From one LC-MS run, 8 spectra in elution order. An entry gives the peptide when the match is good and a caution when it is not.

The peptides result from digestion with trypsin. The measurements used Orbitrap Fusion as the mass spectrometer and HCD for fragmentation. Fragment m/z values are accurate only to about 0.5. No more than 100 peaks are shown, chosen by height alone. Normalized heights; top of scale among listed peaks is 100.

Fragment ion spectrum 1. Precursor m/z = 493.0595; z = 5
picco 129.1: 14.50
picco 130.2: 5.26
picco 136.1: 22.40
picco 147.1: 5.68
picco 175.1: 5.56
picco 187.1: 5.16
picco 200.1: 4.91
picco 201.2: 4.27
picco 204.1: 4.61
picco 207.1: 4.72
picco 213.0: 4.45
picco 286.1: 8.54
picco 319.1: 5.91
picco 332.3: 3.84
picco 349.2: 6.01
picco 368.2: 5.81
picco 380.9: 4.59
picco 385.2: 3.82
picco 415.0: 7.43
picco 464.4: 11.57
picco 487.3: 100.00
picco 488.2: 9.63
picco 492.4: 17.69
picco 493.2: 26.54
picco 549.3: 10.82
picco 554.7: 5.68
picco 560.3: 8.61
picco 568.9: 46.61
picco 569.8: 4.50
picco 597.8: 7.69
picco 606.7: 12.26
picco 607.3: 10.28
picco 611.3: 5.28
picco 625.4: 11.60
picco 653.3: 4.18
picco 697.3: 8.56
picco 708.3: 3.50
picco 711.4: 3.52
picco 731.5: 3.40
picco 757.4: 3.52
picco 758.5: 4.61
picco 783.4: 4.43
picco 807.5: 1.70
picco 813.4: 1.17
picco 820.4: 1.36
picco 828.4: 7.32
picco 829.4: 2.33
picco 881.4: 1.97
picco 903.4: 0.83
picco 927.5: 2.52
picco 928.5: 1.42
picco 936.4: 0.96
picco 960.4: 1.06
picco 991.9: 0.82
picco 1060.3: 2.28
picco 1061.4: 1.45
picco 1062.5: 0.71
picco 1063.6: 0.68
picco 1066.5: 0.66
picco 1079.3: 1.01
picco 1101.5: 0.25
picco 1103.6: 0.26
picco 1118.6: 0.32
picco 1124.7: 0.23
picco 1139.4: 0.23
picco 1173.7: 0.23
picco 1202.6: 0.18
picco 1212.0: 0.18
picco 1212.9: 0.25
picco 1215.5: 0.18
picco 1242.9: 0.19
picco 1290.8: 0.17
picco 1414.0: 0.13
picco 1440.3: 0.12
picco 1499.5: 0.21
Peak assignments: 147.1 = y1 +K | 204.1 = y2 +G | 332.3 = y3 +K | 560.3 = y5 +VE | 697.3 = y6 +H | 349.2 = y6^2+ | 828.4 = y7 +M | 415.0 = y7^2+ | 927.5 = y8 +V | 464.4 = y8^2+ | 549.3 = y10^2+ +GL | 606.7 = y11^2+ +D | 1060.3 = y18^2+ | 487.3 = b8^2+ | 568.9 = b9^2+ +Y | 625.4 = b10^2+ +L | 711.4 = b12^2+ +DG | 187.1 = y2-NH3 | 597.8 = y11-H2O^2+ | 129.1 = a1 or y1-H2O | 136.1 = Imm-Y | 829.4 = y7 M+1 | 928.5 = y8 M+1
Assignment: RDATFK(+42.01)PDYLDGLVMHVEKGK - 0.25 or (+42.01)-RDATFKPDYLDGLVMHVEKGK - 0.15

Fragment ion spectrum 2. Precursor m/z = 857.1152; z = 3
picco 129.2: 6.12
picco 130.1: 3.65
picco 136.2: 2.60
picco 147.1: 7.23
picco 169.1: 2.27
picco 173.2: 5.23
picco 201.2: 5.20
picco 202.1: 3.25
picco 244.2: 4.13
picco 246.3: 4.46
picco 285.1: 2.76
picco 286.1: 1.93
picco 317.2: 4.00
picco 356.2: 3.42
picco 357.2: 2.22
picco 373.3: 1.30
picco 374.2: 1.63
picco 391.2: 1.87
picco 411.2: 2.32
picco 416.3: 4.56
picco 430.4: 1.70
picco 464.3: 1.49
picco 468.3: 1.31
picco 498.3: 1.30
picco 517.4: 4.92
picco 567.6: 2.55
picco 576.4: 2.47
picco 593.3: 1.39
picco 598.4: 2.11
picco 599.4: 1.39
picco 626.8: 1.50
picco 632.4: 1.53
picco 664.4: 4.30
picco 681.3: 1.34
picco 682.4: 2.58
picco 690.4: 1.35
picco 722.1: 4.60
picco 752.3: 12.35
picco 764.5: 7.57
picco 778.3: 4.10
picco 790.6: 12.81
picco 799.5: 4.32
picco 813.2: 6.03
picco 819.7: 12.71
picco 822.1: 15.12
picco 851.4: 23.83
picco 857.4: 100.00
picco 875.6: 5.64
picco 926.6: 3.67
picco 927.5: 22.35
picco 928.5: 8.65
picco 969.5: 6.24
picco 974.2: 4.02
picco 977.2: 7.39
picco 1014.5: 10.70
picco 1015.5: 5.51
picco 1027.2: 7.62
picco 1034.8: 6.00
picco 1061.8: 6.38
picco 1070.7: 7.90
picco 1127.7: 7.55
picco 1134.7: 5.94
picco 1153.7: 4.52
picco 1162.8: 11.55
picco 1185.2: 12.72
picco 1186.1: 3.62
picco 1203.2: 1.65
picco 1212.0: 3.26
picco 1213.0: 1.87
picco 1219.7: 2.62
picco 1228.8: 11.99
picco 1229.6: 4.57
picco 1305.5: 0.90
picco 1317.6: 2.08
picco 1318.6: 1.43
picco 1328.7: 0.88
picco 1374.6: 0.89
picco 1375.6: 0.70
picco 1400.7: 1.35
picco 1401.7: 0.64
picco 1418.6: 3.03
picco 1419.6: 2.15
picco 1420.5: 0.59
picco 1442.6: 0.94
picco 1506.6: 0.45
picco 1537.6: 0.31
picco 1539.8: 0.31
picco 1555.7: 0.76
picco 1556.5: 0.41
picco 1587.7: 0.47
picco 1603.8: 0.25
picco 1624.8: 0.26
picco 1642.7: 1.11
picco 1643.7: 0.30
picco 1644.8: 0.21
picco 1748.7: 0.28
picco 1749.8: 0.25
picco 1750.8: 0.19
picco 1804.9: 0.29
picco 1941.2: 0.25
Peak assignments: 147.1 = y1 +K | 246.3 = y2 +V | 317.2 = y3 +A | 430.4 = y4 +I | 517.4 = y5 +S | 632.4 = y6 +D | 927.5 = y9 +PVV | 464.3 = y9^2+ | 1014.5 = y10 +S | 576.4 = y11^2+ +H | 626.8 = y12^2+ +T | 764.5 = y14^2+ +FQ | 1034.8 = y19^2+ | 1127.7 = y21^2+ +GE | 752.3 = y21^3+ | 1185.2 = y22^2+ +N(+0.98) | 790.6 = y22^3+ | 1228.8 = y23^2+ +S | 819.7 = y23^3+ | 201.2 = b2 +IS | 373.3 = b4 +N(+0.98)G | 1317.6 = b12 | 1418.6 = b13 +T | 1555.7 = b14 +H | 778.3 = b14^2+ | 1642.7 = b15 +S | 822.1 = b15^2+ | 969.5 = b18^2+ +PVV | 1027.2 = b19^2+ +D | 1070.7 = b20^2+ +S | 1162.8 = b22^2+ +IA | 1212.0 = b23^2+ +V | 129.2 = y1-H2O | 1134.7 = y11-NH3 | 1219.7 = y23-H2O^2+ | 356.2 = b4-NH3 | 1400.7 = b13-H2O | 1061.8 = b20-H2O^2+ | 1153.7 = b22-H2O^2+ | 1203.2 = b23-H2O^2+ | 173.2 = a2 | 851.4 = parent-H2O^3+ | 928.5 = y9 M+1 | 1015.5 = y10 M+1 | 1318.6 = b12 M+1 | 1401.7 = b13-H2O M+1 | 1419.6 = b13 M+1 | 1556.5 = b14 M+1 | 1643.7 = b15 M+1
Assignment: ISN(+0.98)GEGVERVFQTHSPVVDSIAVK - 0.95

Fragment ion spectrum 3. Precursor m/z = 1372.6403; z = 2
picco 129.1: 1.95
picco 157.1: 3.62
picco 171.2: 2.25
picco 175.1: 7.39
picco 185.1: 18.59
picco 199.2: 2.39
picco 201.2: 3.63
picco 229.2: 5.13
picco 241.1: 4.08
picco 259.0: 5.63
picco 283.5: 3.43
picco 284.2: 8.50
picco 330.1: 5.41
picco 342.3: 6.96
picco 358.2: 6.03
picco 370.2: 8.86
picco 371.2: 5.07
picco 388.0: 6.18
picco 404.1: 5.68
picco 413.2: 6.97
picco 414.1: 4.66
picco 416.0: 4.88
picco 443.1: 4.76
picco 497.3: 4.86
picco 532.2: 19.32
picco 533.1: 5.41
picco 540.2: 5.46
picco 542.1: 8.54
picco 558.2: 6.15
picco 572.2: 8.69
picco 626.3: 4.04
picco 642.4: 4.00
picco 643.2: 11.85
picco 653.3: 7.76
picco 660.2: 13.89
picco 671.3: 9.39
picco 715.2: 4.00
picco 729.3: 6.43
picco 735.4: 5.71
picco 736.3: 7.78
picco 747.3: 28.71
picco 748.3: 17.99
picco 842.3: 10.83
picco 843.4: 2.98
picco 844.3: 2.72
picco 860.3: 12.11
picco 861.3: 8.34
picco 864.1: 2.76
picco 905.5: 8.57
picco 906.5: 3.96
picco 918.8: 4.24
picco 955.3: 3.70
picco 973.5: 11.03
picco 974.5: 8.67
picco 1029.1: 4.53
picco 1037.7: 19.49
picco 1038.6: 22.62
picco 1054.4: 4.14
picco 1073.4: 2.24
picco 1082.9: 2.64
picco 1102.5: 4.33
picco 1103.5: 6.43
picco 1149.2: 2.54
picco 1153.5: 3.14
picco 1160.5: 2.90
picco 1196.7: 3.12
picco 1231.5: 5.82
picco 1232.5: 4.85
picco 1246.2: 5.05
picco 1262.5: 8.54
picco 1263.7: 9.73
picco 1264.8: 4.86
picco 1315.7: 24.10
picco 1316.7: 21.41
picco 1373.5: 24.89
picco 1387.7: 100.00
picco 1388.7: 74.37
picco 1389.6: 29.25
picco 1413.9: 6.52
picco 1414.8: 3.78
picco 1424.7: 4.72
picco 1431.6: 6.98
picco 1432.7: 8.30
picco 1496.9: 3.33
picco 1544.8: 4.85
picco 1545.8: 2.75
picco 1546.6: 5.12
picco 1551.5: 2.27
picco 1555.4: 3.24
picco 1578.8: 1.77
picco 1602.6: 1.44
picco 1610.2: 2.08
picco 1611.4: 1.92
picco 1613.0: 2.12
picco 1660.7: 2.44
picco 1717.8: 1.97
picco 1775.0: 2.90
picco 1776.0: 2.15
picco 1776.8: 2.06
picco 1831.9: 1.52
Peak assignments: 175.1 = y1 +R | 404.1 = y3 +TQ | 532.2 = y5 +GA | 660.2 = y6 +Q | 747.3 = y7 +S | 860.3 = y8 +L | 973.5 = y9 +L | 1102.5 = y10 +E | 1231.5 = y11 +E | 1431.6 = y13 +AE | 1544.8 = y14 +L | 1037.7 = y19^2+ | 185.1 = b2 +AL | 284.2 = b3 +V | 413.2 = b4 +E | 542.1 = b5 +E | 671.3 = b6 +E | 642.4 = y6-H2O | 729.3 = y7-H2O | 842.3 = y8-H2O | 653.3 = b6-H2O | 643.2 = a6 or y6-NH3 | 533.1 = y5 M+1 | 748.3 = y7 M+1 | 861.3 = y8 M+1 | 974.5 = y9 M+1 | 1232.5 = y11 M+1 | 1545.8 = y14 M+1
Assignment: ALVEEEPSDN(+0.98)DLAEEELLSQGATQR - 0.85

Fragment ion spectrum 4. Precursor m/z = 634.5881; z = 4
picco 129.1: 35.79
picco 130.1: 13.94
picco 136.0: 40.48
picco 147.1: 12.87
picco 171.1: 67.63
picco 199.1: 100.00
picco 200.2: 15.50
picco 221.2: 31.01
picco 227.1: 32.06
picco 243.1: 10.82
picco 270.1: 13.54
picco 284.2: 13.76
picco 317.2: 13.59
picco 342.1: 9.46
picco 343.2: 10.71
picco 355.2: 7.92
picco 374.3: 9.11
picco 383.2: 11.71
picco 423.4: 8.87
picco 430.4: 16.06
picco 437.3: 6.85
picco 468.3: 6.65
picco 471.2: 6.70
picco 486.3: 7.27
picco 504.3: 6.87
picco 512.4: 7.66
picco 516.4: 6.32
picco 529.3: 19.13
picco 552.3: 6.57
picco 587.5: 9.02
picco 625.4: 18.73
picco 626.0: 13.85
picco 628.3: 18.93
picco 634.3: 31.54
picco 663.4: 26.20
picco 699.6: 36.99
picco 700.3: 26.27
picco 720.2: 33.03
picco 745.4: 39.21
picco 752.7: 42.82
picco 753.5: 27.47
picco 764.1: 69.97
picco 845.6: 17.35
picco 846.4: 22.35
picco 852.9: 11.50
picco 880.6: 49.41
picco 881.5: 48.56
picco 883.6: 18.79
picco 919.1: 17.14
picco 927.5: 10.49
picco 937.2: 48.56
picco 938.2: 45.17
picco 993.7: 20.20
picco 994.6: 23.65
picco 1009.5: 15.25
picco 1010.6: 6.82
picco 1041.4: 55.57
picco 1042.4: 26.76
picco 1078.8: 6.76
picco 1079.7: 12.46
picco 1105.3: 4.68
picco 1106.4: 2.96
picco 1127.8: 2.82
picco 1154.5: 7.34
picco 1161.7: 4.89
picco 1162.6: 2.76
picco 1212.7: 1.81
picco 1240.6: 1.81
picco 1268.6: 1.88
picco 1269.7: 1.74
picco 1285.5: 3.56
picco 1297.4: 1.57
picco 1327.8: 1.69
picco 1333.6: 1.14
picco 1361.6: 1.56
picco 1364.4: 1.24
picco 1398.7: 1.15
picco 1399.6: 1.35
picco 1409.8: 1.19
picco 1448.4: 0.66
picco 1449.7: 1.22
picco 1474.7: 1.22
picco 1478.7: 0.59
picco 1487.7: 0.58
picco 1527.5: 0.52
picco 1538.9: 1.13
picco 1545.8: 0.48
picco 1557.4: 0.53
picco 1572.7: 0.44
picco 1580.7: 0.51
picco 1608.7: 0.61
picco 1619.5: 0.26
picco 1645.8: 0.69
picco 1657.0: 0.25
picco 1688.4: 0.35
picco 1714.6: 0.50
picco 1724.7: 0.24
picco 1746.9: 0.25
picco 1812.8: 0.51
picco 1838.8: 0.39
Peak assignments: 147.1 = y1 +K | 317.2 = y3 +GL | 430.4 = y4 +L | 529.3 = y5 +V | 745.4 = y7 +SE | 846.4 = y8 +T | 1009.5 = y9 +Y | 626.0 = y11^2+ +LQ | 883.6 = y15^2+ | 919.1 = y16^2+ +A | 628.3 = b6 | 1285.5 = b12 | 764.1 = b14^2+ +LQ | 845.6 = b15^2+ +Y | 129.1 = y1-H2O | 243.1 = y2-NH3 | 512.4 = y5-NH3 | 136.0 = Imm-Y | 1010.6 = y9 M+1
Assignment: KLN(+0.98)GDVAATERELQYTSEVLGLK - 0.90

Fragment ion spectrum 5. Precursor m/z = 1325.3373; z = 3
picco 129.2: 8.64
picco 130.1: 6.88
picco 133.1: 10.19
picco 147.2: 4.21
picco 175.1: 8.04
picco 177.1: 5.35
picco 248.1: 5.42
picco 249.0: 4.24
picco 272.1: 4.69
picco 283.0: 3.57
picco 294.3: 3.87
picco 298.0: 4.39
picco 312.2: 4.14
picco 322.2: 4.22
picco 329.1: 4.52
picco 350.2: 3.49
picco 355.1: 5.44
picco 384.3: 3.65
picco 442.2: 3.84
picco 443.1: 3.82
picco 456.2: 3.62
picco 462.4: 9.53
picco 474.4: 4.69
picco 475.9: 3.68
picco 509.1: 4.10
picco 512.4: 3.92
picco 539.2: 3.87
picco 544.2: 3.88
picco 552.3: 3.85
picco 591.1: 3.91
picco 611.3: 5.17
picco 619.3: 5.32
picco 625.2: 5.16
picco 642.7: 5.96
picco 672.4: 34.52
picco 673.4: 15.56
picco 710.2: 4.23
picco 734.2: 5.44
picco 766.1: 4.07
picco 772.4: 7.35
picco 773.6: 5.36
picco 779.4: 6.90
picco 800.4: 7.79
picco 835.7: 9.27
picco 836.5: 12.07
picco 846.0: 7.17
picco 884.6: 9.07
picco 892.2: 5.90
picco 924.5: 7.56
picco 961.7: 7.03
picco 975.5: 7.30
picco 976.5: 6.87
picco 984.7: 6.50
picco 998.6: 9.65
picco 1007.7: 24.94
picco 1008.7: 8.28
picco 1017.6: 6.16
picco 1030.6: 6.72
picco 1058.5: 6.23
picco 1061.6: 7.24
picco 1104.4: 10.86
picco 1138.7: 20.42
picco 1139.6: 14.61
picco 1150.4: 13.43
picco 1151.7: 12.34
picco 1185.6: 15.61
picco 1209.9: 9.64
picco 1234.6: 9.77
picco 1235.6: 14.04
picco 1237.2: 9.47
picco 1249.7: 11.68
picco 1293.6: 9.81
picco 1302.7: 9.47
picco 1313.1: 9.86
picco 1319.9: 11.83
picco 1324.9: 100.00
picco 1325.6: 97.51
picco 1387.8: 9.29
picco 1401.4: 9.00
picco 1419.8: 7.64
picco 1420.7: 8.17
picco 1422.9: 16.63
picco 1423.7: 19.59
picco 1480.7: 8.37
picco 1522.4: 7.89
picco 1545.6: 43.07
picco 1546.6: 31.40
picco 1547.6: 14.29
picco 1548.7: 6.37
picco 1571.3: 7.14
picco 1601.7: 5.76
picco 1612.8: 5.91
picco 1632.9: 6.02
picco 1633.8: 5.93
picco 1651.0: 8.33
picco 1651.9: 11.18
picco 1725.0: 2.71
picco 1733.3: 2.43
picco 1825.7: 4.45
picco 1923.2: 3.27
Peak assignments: 147.2 = y1 +K | 248.1 = y2 +T | 462.4 = y4 +TL | 672.4 = y6 +PI | 1151.7 = y21^2+ | 1419.8 = b13 | 984.7 = b18^2+ | 1150.4 = b21^2+ +TTE | 1185.6 = b22^2+ +A | 1249.7 = b23^2+ +Q | 1387.8 = b25^2+ +FE | 1480.7 = b27^2+ +GQ | 1601.7 = b29^2+ +EI | 129.2 = y1-H2O | 975.5 = b18-H2O^2+ | 884.6 = y8 or b16^2+ | 1651.0 = y29^2+ or b30^2+ | 673.4 = y6 M+1 | 1420.7 = b13 M+1
Assignment: ATTEPDGSRYIEVHNPLSTTEAQFEGQEIVPITLTK as its M+2 isotope - 0.85

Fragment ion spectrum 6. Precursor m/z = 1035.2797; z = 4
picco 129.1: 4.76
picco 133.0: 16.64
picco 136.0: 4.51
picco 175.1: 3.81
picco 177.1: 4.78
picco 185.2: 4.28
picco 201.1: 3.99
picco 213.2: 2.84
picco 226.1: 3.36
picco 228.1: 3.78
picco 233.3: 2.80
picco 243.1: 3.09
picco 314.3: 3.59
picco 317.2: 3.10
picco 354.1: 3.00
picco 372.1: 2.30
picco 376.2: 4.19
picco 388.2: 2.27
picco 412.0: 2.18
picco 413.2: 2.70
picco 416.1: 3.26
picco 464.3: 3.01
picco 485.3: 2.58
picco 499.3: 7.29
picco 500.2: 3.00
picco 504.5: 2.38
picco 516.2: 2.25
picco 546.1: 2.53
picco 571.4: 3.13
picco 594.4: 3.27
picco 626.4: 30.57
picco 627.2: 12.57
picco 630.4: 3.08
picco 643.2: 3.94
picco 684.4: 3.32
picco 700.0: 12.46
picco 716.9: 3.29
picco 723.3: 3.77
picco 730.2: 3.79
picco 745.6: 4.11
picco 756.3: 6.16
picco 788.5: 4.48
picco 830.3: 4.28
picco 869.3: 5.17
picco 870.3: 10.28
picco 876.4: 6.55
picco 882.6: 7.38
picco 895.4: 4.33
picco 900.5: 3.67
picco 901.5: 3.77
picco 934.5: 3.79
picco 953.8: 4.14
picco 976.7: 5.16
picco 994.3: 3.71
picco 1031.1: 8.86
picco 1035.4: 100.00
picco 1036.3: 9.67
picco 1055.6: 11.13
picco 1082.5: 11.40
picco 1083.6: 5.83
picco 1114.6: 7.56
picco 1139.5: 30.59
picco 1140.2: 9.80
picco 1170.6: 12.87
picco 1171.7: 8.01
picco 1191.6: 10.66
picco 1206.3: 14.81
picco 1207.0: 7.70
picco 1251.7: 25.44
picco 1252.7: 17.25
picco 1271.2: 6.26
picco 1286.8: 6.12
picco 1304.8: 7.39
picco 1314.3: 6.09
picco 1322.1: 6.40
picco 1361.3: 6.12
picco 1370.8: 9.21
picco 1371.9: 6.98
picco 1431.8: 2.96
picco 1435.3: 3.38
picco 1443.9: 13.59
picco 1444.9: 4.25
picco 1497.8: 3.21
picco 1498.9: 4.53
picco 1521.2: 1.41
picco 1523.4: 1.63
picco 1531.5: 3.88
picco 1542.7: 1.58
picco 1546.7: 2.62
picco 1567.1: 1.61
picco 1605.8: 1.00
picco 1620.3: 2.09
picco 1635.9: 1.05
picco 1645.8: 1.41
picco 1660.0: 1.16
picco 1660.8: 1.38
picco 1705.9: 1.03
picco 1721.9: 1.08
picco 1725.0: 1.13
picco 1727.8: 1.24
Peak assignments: 175.1 = y1 +R | 499.3 = y4 +PQV | 314.3 = y5^2+ +K | 756.3 = y6 +E | 1055.6 = y9 +GEL | 1251.7 = y11 +PV | 626.4 = y11^2+ | 700.0 = y12^2+ +F | 730.2 = b7 | 1531.5 = b13 | 1170.6 = b20^2+ | 1206.3 = b21^2+ +A | 876.4 = b23^3+ +QS | 1443.9 = b25^2+ +LF | 1727.8 = b15-H2O | 1304.8 = b23-H2O^2+ | 136.0 = Imm-Y | 500.2 = y4 M+1 | 1252.7 = y11 M+1
Assignment: GLDSNKDQSYFLYTLSHEQIAQSLFPVGELEKPQVR as its M+1 isotope - 0.75 or GLDSNKDQSYFLYTLSHEQIAQ(+0.98)SLFPVGELEKPQVR - 0.10

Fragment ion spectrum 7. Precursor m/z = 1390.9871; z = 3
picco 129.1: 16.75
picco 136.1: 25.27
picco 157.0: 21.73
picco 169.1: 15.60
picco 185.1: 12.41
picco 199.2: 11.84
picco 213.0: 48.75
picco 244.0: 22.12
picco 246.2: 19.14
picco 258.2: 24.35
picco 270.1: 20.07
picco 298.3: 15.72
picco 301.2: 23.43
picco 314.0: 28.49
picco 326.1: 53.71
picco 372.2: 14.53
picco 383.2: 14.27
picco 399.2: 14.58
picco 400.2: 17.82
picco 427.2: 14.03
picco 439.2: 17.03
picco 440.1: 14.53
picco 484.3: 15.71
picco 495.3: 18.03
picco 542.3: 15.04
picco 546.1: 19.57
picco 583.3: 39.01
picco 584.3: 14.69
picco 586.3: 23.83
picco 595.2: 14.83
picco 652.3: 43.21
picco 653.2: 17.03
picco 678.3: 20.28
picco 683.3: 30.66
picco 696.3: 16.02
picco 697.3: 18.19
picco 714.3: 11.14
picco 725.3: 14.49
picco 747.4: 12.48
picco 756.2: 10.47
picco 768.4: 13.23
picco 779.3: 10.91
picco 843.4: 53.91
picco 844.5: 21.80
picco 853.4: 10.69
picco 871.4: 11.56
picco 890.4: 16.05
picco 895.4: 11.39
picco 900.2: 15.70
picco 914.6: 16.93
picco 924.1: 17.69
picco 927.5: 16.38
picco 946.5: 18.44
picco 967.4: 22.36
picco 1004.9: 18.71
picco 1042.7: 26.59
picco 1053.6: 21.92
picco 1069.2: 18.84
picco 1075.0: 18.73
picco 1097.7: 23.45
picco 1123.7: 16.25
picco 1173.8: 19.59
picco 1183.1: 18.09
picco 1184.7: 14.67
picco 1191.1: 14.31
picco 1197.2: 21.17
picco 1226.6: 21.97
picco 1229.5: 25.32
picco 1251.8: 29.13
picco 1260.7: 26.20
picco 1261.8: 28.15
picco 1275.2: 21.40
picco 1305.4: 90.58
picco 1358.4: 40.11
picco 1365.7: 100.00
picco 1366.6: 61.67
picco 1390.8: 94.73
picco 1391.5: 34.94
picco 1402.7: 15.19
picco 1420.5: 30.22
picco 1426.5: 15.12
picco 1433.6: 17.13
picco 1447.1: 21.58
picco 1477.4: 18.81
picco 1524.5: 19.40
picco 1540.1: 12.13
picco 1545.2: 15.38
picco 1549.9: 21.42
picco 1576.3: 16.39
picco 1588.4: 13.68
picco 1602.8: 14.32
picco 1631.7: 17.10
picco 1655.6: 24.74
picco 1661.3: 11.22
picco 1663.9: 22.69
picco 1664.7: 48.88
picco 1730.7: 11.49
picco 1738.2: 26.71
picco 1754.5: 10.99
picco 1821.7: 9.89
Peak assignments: 246.2 = y2 +VK | 652.3 = y6 | 967.4 = y9 +SID | 484.3 = y9^2+ | 1365.7 = y12 +PWD | 683.3 = y12^2+ | 1549.9 = y14 +AL | 1663.9 = y15 +N | 1664.7 = y30^2+ | 1738.2 = y31^2+ +M(+15.99) | 1305.4 = y35^3+ | 157.0 = b2 +GV | 258.2 = b3 +T | 583.3 = b6 +PDI | 696.3 = b7 +I | 843.4 = b8 +M(+15.99) | 1545.2 = b28^2+ | 1602.8 = b29^2+ +D | 1123.7 = b21-H2O^2+ | 129.1 = a2 or y1-H2O | 1197.2 = b22^2+ or y32^3+ | 136.1 = Imm-Y | 584.3 = b6 M+1 | 653.2 = y6 M+1 | 844.5 = b8 M+1 | 1366.6 = y12 M+1
Assignment: GVTPDIIM(+15.99)PTGN(+0.98)EETETGEKFEDNALPWDSIDAATYVK - 0.50 or GVTPDIIM(+15.99)PTGNEETETGEKFEDNALPWDSIDAATYVK as its M+1 isotope - 0.35

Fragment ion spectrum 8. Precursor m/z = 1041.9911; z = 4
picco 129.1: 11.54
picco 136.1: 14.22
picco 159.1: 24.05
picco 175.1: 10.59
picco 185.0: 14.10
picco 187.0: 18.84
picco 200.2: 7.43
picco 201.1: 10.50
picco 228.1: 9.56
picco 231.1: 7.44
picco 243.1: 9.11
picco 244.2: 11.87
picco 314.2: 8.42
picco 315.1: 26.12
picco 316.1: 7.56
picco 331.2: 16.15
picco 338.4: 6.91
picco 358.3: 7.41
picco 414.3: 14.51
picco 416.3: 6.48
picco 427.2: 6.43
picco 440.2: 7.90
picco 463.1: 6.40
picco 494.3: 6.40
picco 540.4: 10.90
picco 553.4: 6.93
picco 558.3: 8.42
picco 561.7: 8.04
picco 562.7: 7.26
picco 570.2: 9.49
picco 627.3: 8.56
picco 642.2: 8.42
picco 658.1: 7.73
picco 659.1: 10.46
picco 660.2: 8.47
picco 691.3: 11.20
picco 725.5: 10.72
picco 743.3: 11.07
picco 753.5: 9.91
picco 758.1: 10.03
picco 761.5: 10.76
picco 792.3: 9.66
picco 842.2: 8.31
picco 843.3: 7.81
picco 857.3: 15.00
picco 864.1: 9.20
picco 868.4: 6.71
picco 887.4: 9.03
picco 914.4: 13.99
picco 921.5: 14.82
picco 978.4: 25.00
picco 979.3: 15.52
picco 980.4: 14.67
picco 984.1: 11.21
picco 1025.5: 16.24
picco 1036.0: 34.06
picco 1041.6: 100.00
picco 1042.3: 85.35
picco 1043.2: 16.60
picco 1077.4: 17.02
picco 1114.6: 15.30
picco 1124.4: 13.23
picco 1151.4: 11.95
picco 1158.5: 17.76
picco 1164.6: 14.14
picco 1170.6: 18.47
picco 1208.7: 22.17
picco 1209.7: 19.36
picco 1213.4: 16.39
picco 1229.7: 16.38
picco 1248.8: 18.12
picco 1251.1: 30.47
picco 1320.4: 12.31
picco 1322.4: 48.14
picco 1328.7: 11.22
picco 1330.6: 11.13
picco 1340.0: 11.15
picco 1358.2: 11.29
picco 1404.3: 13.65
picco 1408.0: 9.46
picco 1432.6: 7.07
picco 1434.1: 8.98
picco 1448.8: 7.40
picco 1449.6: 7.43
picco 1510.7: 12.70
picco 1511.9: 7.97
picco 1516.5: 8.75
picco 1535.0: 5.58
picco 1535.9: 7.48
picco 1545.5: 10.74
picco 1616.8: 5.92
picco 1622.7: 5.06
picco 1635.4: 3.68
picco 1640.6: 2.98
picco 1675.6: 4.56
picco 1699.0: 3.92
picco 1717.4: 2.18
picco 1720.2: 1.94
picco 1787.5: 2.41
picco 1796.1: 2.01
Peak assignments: 244.2 = y2 +PK | 331.2 = y3 +S | 691.3 = y7 | 792.3 = y8 +T | 921.5 = y9 +E | 978.4 = y10 +G | 1077.4 = y11 +V | 1164.6 = y12 +S | 761.5 = y15^2+ +PPY | 1404.3 = y25^2+ | 1640.6 = y29^2+ | 1213.4 = y32^3+ +DEL | 1251.1 = y33^3+ +L | 187.0 = b2 +DA | 315.1 = b3 +Q | 414.3 = b4 +V | 642.2 = b6 +LD | 1248.8 = b21^2+ | 1322.4 = b22^2+ +F | 1622.7 = b28^2+ | 1158.5 = b30^3+ +ET | 1340.0 = b36^3+ | 129.1 = y1-H2O | 314.2 = y3-NH3 | 159.1 = a2 | 743.3 = a7 | 136.1 = Imm-Y | 979.3 = y10 M+1
Assignment: DAQVLDELMGERTDTFLFHYNFPPYSVGETGM(+15.99)VGSPK as its M+1 isotope - 0.95